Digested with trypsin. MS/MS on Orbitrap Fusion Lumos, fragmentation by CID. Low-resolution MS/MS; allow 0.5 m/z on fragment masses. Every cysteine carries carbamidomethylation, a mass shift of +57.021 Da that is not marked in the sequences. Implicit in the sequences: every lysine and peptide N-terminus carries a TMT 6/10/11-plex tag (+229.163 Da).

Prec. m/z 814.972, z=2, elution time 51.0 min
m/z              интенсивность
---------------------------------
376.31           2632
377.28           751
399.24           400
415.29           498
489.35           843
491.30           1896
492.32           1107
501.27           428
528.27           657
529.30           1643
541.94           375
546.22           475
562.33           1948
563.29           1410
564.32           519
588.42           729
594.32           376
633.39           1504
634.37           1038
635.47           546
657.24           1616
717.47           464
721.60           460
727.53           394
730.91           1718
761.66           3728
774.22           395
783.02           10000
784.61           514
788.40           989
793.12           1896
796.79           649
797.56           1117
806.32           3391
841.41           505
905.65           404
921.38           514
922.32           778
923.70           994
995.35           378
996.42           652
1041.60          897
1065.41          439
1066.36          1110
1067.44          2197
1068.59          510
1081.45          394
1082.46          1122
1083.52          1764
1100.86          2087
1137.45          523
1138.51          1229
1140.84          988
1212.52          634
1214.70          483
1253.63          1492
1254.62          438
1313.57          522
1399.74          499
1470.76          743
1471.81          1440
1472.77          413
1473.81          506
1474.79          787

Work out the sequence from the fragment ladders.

Taking the precursor at m/z 814.972 with its charge of 2+, we get a neutral mass of 1627.929 Da.

The y ions, taken from the C-terminus, build up from water plus a proton (19.018):
y1 376.31: +357.29 = K(+229.16)
y2 489.35: +113.04 = L/I
y3 588.42: +99.07 = V
y4 717.47: +129.05 = E
y5 788.40: +70.93 = A
y ion 1214.70: +426.30 = an unassigned stretch
Remaining mass between the last y ion and MH+: 414.24 = a gap that may be A + N, or G + Q, after taking off the terminal +229.16 (this step gives no order)

b ladder (N-terminus first), start = proton (1.007):
b2 415.29: +414.28 = a gap that may be A + N, or G + Q, after taking off the terminal +229.16 (this step gives no order)
b3 529.30: +114.01 = N
b5 727.53: +198.23 = a gap that may be P + T, or V + V (this step gives no order)
b6 841.41: +113.88 = N
b8 1041.60: +200.19 = a gap that may be A + E, or L/I + S, or T + V (this step gives no order)
b10 1253.63: +212.03 = a gap that may be D + P, or L/I + V (this step gives no order)
Final b -> MH+ less water: 357.30 = K(+229.16)

What the steps support is (414.28 Da)N(198.23 Da)NAEVLK; they leave the rest open. Leu and Ile weigh the same, so both are written L.

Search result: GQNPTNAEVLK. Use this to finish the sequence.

414.28 = (+229.16)-GQ (calculated 414.243)
198.23 = PT (calculated 198.100)
The whole peptide comes to 1627.930 Da, against 1627.929 measured.

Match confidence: 99%
Explained peaks: y1 (376.31), y1 iso1 (377.28), b2 (415.29), y2 (489.35), a3 (501.27), b3 (529.30), y3 (588.42), y4 (717.47), b5 (727.53), y5 (788.40), parent-H2O^2+ (806.32), b6 (841.41), b8 (1041.60), y9 (1214.70), b10 (1253.63), b10 iso1 (1254.62)